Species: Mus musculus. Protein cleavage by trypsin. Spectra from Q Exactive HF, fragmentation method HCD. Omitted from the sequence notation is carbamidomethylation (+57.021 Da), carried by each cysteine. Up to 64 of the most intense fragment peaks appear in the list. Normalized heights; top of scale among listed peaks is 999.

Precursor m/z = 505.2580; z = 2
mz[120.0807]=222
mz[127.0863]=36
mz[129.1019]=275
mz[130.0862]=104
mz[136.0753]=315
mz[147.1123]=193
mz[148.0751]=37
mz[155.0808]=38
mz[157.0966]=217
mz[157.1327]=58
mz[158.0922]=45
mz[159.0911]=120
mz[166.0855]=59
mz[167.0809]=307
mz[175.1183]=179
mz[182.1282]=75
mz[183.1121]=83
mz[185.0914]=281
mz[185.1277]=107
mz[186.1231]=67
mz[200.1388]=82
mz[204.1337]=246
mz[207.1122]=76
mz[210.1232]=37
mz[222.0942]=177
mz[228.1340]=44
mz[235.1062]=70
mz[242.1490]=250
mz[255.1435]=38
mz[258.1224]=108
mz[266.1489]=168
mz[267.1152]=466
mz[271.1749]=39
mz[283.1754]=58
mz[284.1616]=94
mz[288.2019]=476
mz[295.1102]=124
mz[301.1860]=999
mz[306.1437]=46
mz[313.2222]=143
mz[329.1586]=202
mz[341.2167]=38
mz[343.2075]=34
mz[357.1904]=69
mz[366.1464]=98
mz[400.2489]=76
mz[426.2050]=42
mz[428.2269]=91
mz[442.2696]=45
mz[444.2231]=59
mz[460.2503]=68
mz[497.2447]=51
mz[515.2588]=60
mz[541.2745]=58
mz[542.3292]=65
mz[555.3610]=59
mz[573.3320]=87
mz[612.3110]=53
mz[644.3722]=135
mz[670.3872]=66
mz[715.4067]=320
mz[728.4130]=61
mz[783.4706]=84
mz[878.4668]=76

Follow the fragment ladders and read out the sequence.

A precursor at m/z 505.2580 with charge 2+ means a neutral mass of 1008.501 Da.

y ions in order from the C-terminus, measured from water plus a proton (19.018):
y1 175.1183: +156.1005 = R
y2 288.2019: +113.0836 = L/I
y4 460.2503: +172.0484 = a gap that fits D + G (order open)
y5 573.3320: +113.0817 = L/I
y6 644.3722: +71.0402 = A
y7 715.4067: +71.0345 = A
y8 878.4668: +163.0601 = Y
MH+ minus the last y ion: 131.04 = M

With a proton (1.007) as the starting point, the b ladder from the N-terminus reads:
b2 295.1102: +294.1029 = a gap that fits F + M(+15.99), or M + Y (order open)
b3 366.1464: +71.0362 = A

Reading, N- to C-terminus: MYAAL[gap 172.0484]LR (unresolved stretches are given as masses). Leu and Ile weigh the same, so both are written L.

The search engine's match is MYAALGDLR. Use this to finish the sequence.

- GD: calculated 172.048, observed 172.0484
Calculated mass 1008.506 Da; observed 1008.501 Da.

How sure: firm, 99%
Explained peaks: 136.0753: imm Y, 158.0922: y1-17, 175.1183: y1, 242.1490: internal ALG, 267.1152: a2, 271.1749: y2-17, 288.2019: y2, 295.1102: b2, 306.1437: internal YAA, 366.1464: b3, 460.2503: y4, 573.3320: y5, 644.3722: y6, 715.4067: y7, 878.4668: y8